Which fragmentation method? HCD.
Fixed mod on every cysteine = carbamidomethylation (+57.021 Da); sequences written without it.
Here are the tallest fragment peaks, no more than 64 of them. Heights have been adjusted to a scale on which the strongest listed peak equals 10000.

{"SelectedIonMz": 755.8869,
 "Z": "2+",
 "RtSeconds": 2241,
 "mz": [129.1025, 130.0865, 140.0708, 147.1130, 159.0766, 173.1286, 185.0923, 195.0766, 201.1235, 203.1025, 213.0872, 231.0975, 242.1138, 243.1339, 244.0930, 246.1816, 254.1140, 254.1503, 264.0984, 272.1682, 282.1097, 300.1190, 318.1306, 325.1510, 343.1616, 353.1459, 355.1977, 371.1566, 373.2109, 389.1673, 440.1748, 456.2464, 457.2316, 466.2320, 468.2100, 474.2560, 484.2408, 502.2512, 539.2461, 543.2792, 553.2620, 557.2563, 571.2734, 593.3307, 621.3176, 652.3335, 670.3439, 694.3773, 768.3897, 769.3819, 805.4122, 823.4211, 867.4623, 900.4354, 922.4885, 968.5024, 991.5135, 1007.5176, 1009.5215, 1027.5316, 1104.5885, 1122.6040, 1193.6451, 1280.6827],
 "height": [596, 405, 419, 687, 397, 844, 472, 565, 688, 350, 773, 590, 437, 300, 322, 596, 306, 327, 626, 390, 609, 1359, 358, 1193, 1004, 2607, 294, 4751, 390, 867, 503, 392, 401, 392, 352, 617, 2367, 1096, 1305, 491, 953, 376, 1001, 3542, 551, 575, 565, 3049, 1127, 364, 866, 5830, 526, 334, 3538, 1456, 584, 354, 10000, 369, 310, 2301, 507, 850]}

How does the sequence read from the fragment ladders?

Neutral mass 1509.759 Da (precursor m/z 755.8869, 2+).

y-ion series, C-terminus onward, starting at 19.018 (water plus a proton):
y1 147.1130: +128.0952 = K
y2 246.1816: +99.0686 = V
y? 593.3307: +347.1491 = an unresolved gap
y? 694.3773: +101.0466 = T
y? 823.4211: +129.0438 = E
y? 922.4885: +99.0674 = V
y? 1009.5215: +87.0330 = S
y? 1122.6040: +113.0825 = L/I
y? 1193.6451: +71.0411 = A
y? 1280.6827: +87.0376 = S
Step from the last y ion to MH+: 230.08 = a gap that fits E + T (order open)

b series from the N-terminal end, starting value H+ (1.007):
b2 231.0975: +230.0902 = a gap that fits E + T, or M + V (order open)
b3 318.1306: +87.0331 = S
b4 389.1673: +71.0367 = A
b5 502.2512: +113.0839 = L/I

Partial sequence: [gap 230.0902]SALSVET[gap 347.1491]VK. L = Leu or Ile.

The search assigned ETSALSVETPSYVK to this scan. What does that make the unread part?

ET weighs 230.090, for the gap of 230.0902.
PSY weighs 347.148, for the gap of 347.1491.
Calculated mass 1509.756 Da; observed 1509.759 Da.

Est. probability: 0.99
Peak labels:
129.1025  y1-H2O
130.0865  y1-NH3
147.1130  y1
159.0766  internal-SA
173.1286  internal-LS-CO
185.0923  internal-PS
201.1235  internal-LS
203.1025  a2
213.0872  b2-H2O
231.0975  b2
246.1816  y2
300.1190  b3-H2O
318.1306  b3
371.1566  b4-H2O
373.2109  internal-TSAL
389.1673  b4
474.2560  a5
484.2408  b5-H2O
502.2512  b5
571.2734  b6-H2O
593.3307  y5
670.3439  b7-H2O
694.3773  y6
805.4122  y7-H2O
823.4211  y7
900.4354  b9-H2O
922.4885  y8
991.5135  y9-H2O
1009.5215  y9
1104.5885  y10-H2O
1122.6040  y10
1193.6451  y11
1280.6827  y12